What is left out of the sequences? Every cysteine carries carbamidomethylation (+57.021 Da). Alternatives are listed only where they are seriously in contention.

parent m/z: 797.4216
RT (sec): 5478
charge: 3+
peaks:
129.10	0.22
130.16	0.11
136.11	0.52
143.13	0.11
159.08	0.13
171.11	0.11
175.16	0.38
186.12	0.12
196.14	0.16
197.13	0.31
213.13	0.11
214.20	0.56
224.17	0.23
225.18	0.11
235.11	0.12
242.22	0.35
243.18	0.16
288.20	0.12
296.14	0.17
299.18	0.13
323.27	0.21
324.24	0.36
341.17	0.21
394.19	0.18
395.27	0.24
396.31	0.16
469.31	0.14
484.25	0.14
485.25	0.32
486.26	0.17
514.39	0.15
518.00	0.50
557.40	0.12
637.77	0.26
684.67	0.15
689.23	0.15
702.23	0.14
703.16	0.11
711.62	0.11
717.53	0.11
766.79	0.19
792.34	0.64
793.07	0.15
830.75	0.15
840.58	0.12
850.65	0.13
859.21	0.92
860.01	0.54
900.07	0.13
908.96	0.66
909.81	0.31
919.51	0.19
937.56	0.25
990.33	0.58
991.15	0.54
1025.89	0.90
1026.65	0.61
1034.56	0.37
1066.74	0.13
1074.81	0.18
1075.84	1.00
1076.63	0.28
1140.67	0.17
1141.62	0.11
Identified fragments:
y1 +R: 175.16
y3 +YF: 485.25
y10++: 637.77
y11++ +E: 702.23
y12++ +E: 766.79
y13++ +K: 830.75
y14++ +G: 859.21
y15++ +V: 908.96
y16++ +Y: 990.33
y17++ +A: 1025.89
b2 +QL: 242.22
b3 +V: 341.17
b2-H2O: 224.17
b3-H2O: 323.27
b3-NH3: 324.24
b4-H2O: 394.19
b4-NH3: 395.27
b5-H2O: 557.40
a2: 214.20
Y immonium: 136.11
Top candidate: QLVAYVGKEEFLSGLRDYFR [99%]
Precursor mass error: -0.0 ppm; Explained intensity: 43%; Cleavages seen: 11 of 19; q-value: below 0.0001; Organism: Mycolicibacterium smegmatis; Order not shown by the fragments: Q1-L2, F11-D17, Y18-F19

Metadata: The sample originates from Mycolicibacterium smegmatis. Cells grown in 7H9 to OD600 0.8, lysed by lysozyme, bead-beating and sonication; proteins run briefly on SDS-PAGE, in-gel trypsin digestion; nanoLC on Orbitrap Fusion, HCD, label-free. The sample: material: whole cells; medium: Middlebrook 7H9; time: mid-exponential phase (OD600 0.8); genotype: wild type. Digest: trypsin. Spectra from Orbitrap Fusion. MS2 resolution: low (0.5 m/z tolerance).